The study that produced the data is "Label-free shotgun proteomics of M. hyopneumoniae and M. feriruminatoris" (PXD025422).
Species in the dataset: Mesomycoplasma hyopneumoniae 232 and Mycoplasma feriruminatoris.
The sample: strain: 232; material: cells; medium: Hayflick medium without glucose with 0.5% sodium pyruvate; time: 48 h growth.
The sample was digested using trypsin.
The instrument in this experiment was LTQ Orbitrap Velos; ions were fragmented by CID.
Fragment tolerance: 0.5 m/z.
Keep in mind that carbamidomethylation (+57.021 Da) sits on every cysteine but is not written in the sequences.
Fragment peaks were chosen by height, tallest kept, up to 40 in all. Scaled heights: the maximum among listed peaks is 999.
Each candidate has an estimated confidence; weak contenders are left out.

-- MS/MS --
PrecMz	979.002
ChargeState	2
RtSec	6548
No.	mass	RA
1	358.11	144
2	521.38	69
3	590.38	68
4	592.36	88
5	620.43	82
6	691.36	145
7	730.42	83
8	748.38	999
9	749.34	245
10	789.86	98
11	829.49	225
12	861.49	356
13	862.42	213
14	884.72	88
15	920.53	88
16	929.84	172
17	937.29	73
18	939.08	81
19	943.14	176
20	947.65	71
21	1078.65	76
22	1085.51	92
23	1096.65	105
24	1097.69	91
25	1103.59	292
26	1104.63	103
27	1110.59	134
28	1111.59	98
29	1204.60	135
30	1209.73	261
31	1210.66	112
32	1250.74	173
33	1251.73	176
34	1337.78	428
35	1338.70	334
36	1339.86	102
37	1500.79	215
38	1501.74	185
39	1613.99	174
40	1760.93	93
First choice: VPFLYSFELLGTNDDVK, 99%
Modifications: none
Formula: C92H137N19O28
Matched intensity: 75%
Cleavages seen: 11 of 16
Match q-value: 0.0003
Source protein: Protein NrdI (nrdI, Q601P4)
Measured neutral mass: 1955.989 Da
Assigned peaks: 748.38 y(7), 1337.78 y(12), 861.49 y(8), 1338.70 y(12) isotope, 1103.59 y(10), 1209.73 b(10), 749.34 y(7) isotope, 1500.79 y(13), 862.42 y(8) isotope, 1501.74 y(13) isotope, 1613.99 y(14), 1250.74 y(11), 929.84 y(16)++, 691.36 y(6), 1210.66 b(10) isotope, 1096.65 b(9), 1104.63 y(10) isotope, 1760.93 y(15), 1097.69 b(9) isotope, 592.36 a(5), 920.53 y(16)-H2O++, 730.42 y(7)-H2O, 620.43 b(5), 1078.65 b(9)-H2O, 590.38 y(5)